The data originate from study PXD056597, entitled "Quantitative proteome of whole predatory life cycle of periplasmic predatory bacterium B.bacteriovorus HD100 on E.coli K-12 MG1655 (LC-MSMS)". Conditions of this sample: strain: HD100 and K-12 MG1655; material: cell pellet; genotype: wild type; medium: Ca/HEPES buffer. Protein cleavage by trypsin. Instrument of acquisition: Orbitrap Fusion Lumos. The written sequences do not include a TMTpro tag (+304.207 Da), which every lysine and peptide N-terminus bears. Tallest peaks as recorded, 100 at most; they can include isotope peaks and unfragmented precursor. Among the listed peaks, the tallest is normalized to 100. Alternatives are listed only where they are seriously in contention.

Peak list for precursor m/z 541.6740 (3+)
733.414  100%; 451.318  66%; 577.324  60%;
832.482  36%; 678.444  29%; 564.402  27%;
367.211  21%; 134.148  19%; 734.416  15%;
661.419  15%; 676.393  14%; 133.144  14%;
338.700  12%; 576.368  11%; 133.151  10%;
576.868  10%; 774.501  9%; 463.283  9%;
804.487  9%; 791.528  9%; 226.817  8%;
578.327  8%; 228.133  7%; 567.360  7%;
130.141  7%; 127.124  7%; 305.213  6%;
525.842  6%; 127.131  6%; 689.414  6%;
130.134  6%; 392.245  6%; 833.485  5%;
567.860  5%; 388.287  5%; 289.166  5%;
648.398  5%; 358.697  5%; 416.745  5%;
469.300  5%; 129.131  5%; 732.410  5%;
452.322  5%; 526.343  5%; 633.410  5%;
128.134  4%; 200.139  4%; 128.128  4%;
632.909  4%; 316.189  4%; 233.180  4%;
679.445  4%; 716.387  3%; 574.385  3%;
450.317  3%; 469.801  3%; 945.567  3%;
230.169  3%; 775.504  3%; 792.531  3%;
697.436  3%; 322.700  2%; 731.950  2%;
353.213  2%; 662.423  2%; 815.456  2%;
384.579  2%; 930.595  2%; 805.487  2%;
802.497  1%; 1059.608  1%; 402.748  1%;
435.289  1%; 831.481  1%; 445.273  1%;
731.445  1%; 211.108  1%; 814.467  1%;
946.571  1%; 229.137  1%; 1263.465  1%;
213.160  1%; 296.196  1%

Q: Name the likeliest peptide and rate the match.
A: SANVGVLNLK - high

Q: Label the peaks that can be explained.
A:
451.318	y1
564.402	y2
678.444	y3
791.528	y4
392.245	b1
463.283	b2
577.324	b3
676.393	b4
733.414	b5
832.482	b6
945.567	b7
1059.608	b8
661.419	y3-NH3
774.501	y4-NH3
930.595	y6-NH3
445.273	b2-H2O
716.387	b5-NH3
814.467	b6-H2O
815.456	b6-NH3
435.289	a2
648.398	a4
804.487	a6
200.139	int. LN-CO
213.160	int. VL
228.133	int. LN
305.213	tag ion
127.124	reporter
127.131	reporter
128.128	reporter
128.134	reporter
129.131	reporter
130.134	reporter
130.141	reporter
133.144	reporter
133.151	reporter
134.148	reporter
229.137	int. LN isotope
452.322	y1 isotope
578.327	b3 isotope
662.423	y3-NH3 isotope
679.445	y3 isotope
734.416	b5 isotope
775.504	y4-NH3 isotope
792.531	y4 isotope
805.487	a6 isotope
833.485	b6 isotope
946.571	b7 isotope

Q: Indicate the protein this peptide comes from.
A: Serine aminopeptidase S33 domain-containing protein (Bd0878, Q6MPH6), residues 408 to 417.

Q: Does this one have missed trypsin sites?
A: There are none.